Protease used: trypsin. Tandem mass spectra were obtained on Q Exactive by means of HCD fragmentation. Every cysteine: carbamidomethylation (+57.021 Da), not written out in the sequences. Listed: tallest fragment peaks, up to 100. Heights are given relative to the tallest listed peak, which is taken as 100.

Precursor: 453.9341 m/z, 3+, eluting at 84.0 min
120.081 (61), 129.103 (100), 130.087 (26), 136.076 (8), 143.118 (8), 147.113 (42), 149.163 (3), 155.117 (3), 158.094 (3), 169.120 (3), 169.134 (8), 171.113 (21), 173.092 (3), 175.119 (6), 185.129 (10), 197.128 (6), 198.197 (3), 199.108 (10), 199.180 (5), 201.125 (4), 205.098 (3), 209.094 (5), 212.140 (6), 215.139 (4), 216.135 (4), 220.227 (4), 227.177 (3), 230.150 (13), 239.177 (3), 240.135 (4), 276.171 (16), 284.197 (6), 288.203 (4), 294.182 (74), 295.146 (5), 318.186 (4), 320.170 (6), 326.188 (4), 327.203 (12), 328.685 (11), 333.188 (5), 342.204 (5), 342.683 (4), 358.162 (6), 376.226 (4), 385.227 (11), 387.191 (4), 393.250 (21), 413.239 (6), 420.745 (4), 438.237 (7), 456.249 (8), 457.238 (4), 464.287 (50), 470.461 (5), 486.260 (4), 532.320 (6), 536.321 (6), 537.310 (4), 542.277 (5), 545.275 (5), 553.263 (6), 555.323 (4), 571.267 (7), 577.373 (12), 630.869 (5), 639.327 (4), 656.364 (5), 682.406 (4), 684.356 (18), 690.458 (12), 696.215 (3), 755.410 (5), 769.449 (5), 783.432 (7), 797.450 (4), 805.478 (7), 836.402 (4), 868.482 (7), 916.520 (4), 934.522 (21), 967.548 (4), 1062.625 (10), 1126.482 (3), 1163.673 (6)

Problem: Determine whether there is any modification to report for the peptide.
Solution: No, nothing to report.

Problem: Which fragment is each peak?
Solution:
y1 147.113
y2 294.182
y3 393.250
y4 464.287
y5 577.373
y6 690.458
y7 805.478
y8 934.522
y9 1062.625
y10 1163.673
y11++ 630.869
b2 197.128
b5 555.323
b7 783.432
b9 967.548
y1-H2O 129.103
y1-NH3 130.087
y2-H2O 276.171
y3-NH3 376.226
y8-H2O 916.520
b5-H2O 537.310
a2 169.134
int. AV-CO 143.118
int. AV 171.113
int. IA 185.129
int. PT 199.108
int. LI-CO 199.180
int. TK-H2O 212.140
int. LI 227.177
int. TK 230.150
int. IAV 284.197
int. PTK 327.203
int. DLI 342.204
int. EDL 358.162
int. DLIA 413.239
int. PTKE 456.249
int. KEDL 486.260
int. PTKEDL 684.356
Imm-F 120.081

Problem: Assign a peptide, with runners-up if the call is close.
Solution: VPTKEDLIAVFK
Match confidence: confident
Competing matches: none close

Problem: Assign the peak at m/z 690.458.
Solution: Assignment for m/z 690.458: y6, i.e. the last 6 residues (LIAVFK), charge 1+.

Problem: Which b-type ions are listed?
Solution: b2, b5, b7 and b9.

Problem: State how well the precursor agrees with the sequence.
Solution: Theoretical m/z = 453.9343, thus error = -0.4 ppm.